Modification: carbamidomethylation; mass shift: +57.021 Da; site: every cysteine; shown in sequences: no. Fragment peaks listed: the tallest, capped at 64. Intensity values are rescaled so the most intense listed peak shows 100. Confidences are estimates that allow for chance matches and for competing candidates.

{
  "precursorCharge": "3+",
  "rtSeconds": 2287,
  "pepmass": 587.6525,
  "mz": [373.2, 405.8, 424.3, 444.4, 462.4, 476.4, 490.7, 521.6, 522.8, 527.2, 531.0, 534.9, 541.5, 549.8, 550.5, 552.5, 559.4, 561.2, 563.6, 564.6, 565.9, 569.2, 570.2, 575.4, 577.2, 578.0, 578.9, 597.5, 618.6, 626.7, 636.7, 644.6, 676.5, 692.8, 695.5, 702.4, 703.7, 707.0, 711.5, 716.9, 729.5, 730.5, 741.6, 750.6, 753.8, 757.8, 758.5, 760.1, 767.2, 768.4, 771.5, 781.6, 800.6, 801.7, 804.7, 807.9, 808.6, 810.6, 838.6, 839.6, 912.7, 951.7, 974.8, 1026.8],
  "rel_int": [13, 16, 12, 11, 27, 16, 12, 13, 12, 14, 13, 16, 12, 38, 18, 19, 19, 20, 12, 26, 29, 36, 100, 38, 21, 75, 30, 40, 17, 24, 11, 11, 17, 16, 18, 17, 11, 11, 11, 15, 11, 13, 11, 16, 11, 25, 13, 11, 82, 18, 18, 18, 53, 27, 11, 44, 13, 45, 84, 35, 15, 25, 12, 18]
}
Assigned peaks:
405.8 b8++
462.4 b9++
476.4 y8++
597.5 b6
618.6 y5
711.5 b7
757.8 b14++
767.2 y14++
781.6 y6
807.9 b15++
810.6 b8
838.6 y7
839.6 y7 iso1
951.7 y8
Candidate: VEPTAVNVLGYEQITK
Estimated probability: 90%
Modifications: none; Precursor error: +0.0 ppm; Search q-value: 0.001; Observed mass: 1759.936 Da; Stretches of unproven order: V1-E2, P3-V6, E12-I14

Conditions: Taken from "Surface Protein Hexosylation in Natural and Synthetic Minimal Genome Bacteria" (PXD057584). The study's record names Mycoplasmoides genitalium G37 and Mycoplasma mycoides subsp. capri str. GM12. Recorded for this sample: strain: JCVI-Syn3A; material: membrane-enriched cell fraction; genotype: synthetic minimal genome; medium: SP4 medium with 3 mg/mL maltose; time: stationary phase; extract: trypsin/Lys-C digest, C18 cleanup. Enzyme used for proteolysis: trypsin. Which instrument? LTQ Orbitrap Velos Pro. Fragments were measured at unit resolution, so match them within 0.5 m/z.